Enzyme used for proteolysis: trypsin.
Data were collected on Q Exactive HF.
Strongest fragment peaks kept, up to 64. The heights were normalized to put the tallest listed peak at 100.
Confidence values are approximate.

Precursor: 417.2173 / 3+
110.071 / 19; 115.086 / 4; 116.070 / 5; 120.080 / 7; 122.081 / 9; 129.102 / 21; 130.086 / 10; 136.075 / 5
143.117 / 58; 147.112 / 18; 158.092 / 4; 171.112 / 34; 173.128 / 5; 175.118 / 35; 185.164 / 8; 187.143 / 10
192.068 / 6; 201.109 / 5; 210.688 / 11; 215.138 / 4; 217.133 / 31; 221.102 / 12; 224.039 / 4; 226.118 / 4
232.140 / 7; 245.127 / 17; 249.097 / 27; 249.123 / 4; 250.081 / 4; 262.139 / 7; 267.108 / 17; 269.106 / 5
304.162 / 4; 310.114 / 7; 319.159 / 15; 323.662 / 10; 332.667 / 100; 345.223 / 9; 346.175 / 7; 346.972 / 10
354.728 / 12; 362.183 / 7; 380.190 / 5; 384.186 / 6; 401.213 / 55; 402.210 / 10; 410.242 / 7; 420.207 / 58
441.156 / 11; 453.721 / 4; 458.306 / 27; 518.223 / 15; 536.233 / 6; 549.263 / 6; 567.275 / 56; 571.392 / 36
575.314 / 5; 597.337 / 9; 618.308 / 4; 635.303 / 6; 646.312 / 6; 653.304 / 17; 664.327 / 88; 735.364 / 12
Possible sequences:
  LVMHGDPVPER	98%
Modified residues: none
Elemental formula: C54H88N16O16S
Explained intensity: 16%
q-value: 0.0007
Stretches of unproven order: L1-M3, H4-D6, P7-V8
Peak annotations:
110.071 / 19 "H immonium"; 115.086 / 4 "none"; 116.070 / 5 "none"; 120.080 / 7 "none"; 122.081 / 9 "none"; 129.102 / 21 "none"; 130.086 / 10 "none"; 136.075 / 5 "none"
143.117 / 58 "none"; 147.112 / 18 "none"; 158.092 / 4 "y1-NH3"; 171.112 / 34 "none"; 173.128 / 5 "none"; 175.118 / 35 "y1"; 185.164 / 8 "a2"; 187.143 / 10 "none"
192.068 / 6 "none"; 201.109 / 5 "y3²⁺"; 210.688 / 11 "none"; 215.138 / 4 "none"; 217.133 / 31 "none"; 221.102 / 12 "none"; 224.039 / 4 "none"; 226.118 / 4 "none"
232.140 / 7 "none"; 245.127 / 17 "none"; 249.097 / 27 "none"; 249.123 / 4 "none"; 250.081 / 4 "none"; 262.139 / 7 "none"; 267.108 / 17 "none"; 269.106 / 5 "none"
304.162 / 4 "y2"; 310.114 / 7 "none"; 319.159 / 15 "none"; 323.662 / 10 "none"; 332.667 / 100 "none"; 345.223 / 9 "none"; 346.175 / 7 "none"; 346.972 / 10 "none"
354.728 / 12 "none"; 362.183 / 7 "none"; 380.190 / 5 "none"; 384.186 / 6 "y3-NH3"; 401.213 / 55 "y3"; 402.210 / 10 "none"; 410.242 / 7 "none"; 420.207 / 58 "none"
441.156 / 11 "none"; 453.721 / 4 "y8²⁺"; 458.306 / 27 "none"; 518.223 / 15 "none"; 536.233 / 6 "none"; 549.263 / 6 "none"; 567.275 / 56 "none"; 571.392 / 36 "none"
575.314 / 5 "none"; 597.337 / 9 "y5"; 618.308 / 4 "none"; 635.303 / 6 "b6-H2O"; 646.312 / 6 "none"; 653.304 / 17 "b6"; 664.327 / 88 "none"; 735.364 / 12 "none"
Probably mixed in: VAPFTGDK (2+, m/z 417.72): y1 at 147.112, b2 at 171.112, y2 at 262.139, y3 at 319.159, y4 at 420.207, y5 at 567.275, y6 at 664.327, y7 at 735.364